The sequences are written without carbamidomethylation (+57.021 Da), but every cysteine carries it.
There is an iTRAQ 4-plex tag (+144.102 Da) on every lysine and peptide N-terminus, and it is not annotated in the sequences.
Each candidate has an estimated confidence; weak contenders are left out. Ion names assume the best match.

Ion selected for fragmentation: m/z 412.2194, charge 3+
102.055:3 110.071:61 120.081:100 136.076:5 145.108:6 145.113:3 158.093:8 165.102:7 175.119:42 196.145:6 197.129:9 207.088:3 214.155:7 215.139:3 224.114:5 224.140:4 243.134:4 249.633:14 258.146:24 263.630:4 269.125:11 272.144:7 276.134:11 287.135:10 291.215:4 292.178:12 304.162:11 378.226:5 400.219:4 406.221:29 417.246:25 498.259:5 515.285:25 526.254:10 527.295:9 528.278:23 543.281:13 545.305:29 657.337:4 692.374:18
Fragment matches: 175.119 -> y_1 +R | 304.162 -> y_2 +E | 417.246 -> y_3 +I | 545.305 -> y_4 +Q | 692.374 -> y_5 +F | 292.178 -> b_1 +F | 406.221 -> b_2 +N | 543.281 -> b_3 +H | 272.144 -> b_3++ | 158.093 -> y_1-NH3 | 287.135 -> y_2-NH3 | 400.219 -> y_3-NH3 | 527.295 -> y_4-H2O | 528.278 -> y_4-NH3 | 526.254 -> b_3-NH3 | 263.630 -> b_3-NH3++ | 378.226 -> a_2 | 515.285 -> a_3 | 215.139 -> int. IE-CO | 243.134 -> int. IE | 276.134 -> int. FQ | 102.055 -> E immonium | 110.071 -> H immonium | 120.081 -> F immonium | 145.108 -> cleaved tag
Rank 1: FNHFQIER
Assignment confidence: 99%
Mods: only the fixed ones | Chemical formula: C54[13C]3H83N16[15N]O14 | Calculated monoisotopic mass: 1233.6376 Da | Error: -1.0 ppm | Matched intensity: 81% | Bond coverage: 7 of 7 | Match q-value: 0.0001 | Measured neutral mass: 1233.636 Da | Peptide ends: one end was not made by the enzyme

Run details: The sample derives from Mus musculus. Sample details: material: sperm; itraq mix: Cmtm4 knockout and wild type. The digest was prepared with trypsin. Acquired on Q Exactive.